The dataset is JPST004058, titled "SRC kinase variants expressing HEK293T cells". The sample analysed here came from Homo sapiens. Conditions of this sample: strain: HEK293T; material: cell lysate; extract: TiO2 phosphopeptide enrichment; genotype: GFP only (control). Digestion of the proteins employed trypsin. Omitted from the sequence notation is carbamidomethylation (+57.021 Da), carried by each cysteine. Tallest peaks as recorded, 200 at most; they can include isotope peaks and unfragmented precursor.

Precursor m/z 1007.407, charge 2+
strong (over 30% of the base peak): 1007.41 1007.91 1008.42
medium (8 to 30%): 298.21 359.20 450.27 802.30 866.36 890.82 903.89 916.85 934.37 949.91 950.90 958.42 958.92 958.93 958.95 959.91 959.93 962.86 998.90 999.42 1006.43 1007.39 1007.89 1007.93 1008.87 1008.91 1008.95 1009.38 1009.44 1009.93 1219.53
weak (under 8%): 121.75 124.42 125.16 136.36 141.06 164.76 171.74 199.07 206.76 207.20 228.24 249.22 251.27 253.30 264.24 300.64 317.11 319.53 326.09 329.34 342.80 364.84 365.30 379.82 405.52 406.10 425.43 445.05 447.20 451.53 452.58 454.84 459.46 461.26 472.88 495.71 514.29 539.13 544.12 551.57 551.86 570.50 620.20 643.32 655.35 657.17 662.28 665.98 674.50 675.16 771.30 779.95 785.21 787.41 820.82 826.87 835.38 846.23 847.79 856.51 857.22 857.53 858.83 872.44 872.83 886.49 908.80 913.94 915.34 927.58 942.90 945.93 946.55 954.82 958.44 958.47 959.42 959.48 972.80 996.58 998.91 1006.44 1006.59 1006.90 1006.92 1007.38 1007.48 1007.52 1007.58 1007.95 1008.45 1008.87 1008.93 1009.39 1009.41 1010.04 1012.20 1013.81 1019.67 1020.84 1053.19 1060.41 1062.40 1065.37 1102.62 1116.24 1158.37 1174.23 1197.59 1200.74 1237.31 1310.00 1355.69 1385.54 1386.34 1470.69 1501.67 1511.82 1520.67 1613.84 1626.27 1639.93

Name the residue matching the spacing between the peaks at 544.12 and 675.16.
Subtraction gives 131.04, which matches the residue mass of methionine (M) (131.04).

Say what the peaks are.
298.21 -> b3, 317.11 -> y3-H3PO4, 514.29 -> b5, 544.12 -> y4, 643.32 -> b6, 657.17 -> y5-H2O, 675.16 -> y5, 785.21 -> y6-H2O, 866.36 -> y15-H3PO4 2+, 915.34 -> y15 2+, 958.42 -> p-H3PO4 2+, 958.92 -> p-H3PO4 2+ 13C, 959.42 -> p-H3PO4 2+ 13C2, 998.90 -> p-NH3 2+, 1158.37 -> y9, 1470.69 -> b13

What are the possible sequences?
  IALESEGRPEEQMES(+79.97)DN, probability 99%

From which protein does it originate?
Sequestosome-1 (SQSTM1, Q13501), residues 314 to 330.